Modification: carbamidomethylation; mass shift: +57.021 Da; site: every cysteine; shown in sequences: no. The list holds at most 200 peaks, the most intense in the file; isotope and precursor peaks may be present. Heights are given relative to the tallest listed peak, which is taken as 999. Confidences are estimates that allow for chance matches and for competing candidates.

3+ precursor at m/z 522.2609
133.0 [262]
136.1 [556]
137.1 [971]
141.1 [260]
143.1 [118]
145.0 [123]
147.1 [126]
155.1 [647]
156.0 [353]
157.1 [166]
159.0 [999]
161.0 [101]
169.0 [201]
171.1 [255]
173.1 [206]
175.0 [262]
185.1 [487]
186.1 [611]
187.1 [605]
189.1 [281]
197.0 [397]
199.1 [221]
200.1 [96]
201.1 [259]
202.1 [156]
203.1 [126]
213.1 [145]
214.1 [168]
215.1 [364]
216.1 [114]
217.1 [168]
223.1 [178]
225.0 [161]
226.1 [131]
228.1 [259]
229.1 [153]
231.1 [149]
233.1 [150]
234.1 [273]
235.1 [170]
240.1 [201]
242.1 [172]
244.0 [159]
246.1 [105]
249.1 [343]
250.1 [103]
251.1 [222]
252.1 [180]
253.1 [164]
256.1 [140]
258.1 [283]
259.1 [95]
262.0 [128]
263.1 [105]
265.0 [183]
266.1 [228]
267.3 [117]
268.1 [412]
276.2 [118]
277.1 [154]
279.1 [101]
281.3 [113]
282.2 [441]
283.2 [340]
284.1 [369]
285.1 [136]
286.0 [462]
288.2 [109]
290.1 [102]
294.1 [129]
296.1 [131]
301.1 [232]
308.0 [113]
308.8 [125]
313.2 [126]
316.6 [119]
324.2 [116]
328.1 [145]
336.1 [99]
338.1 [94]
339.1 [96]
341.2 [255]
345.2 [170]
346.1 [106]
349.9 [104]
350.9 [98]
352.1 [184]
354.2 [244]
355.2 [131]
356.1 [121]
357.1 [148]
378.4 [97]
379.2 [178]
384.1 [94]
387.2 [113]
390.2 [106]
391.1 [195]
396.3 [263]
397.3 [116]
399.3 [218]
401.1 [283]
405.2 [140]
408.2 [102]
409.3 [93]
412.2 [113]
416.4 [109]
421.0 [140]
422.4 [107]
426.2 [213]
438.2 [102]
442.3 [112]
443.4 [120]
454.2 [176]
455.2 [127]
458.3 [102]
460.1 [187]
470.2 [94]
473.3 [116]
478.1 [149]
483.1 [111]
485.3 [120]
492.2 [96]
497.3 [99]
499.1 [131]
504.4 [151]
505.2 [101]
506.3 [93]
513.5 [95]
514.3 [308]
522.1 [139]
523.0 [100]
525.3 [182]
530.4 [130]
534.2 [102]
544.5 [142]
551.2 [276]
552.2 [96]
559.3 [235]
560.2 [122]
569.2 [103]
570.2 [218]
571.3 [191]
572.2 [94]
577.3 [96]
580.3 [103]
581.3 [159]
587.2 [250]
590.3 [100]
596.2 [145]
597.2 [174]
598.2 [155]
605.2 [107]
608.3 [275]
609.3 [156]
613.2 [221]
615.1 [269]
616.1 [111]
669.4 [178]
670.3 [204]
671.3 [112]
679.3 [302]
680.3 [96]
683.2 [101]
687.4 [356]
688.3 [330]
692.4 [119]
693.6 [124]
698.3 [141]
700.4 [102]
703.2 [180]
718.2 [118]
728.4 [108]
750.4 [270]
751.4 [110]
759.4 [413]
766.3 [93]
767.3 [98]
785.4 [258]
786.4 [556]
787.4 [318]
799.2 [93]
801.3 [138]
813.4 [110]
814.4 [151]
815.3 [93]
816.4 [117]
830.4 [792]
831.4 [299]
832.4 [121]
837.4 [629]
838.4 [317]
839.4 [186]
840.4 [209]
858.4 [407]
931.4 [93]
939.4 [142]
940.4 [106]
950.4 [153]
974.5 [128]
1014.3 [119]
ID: CTTDHISAAGPWLK[Label:13C(6)15N(2)], probability 99%
PTMs: a heavy SILAC label on K14
Molecular formula: C62[13C]6H105N17[15N]2O21S
Share of listed intensity explained: 17%
Bonds covered: 11 of 13
Protein's organism: Homo sapiens
Neutral mass: 1563.761 Da
Assigned peaks: 137.1 -> y1-H2O; 155.1 -> y1; 159.0 -> immonium W; 262.0 -> b2; 268.1 -> y2; 454.2 -> y3; 478.1 -> b4; 544.5 -> y10++; 551.2 -> y4; 552.2 -> y4 isotope; 608.3 -> y5; 615.1 -> b5; 616.1 -> b5 isotope; 679.3 -> y6; 680.3 -> y6 isotope; 728.4 -> b6; 750.4 -> y7; 751.4 -> y7 isotope; 837.4 -> y8; 838.4 -> y8 isotope; 950.4 -> y9; 1014.3 -> b10

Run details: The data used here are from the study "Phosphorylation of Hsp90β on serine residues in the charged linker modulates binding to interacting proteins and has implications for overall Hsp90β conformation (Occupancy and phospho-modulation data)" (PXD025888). Source organism: Homo sapiens. Acquisition was done on Orbitrap Fusion. Fragment masses are of low resolution, good to about 0.5 m/z.